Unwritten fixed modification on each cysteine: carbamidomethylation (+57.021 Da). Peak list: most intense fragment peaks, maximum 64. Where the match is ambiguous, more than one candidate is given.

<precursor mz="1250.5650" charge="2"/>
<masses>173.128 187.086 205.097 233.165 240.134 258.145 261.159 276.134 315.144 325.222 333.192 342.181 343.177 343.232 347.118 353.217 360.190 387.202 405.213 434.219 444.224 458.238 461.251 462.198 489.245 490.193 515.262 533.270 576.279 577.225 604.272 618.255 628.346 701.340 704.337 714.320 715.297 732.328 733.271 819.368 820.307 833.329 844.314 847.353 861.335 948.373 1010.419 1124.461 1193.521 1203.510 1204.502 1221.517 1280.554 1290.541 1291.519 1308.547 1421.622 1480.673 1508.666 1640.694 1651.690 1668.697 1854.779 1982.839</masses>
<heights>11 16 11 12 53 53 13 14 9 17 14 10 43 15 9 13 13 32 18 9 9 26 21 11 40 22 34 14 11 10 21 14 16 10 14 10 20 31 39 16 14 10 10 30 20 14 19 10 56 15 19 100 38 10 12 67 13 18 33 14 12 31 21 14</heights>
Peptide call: not identified
Neutral mass: 2499.115 Da

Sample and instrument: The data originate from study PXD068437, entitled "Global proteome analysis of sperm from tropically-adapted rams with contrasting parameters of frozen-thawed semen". The sample derives from Ovis aries. Label-free shotgun proteomics of sperm from tropically adapted hair rams classified as high or low semen freezability based on the loss of post-thaw motility. Each ram contributed two pooled sperm samples, from odd- and even-numbered collection days, each run in technical duplicate. The aim was to find proteins linked to sperm cryotolerance. Sample conditions: strain: hair sheep. Enzymatic digestion was performed using trypsin. MS/MS acquired on Q Exactive Plus.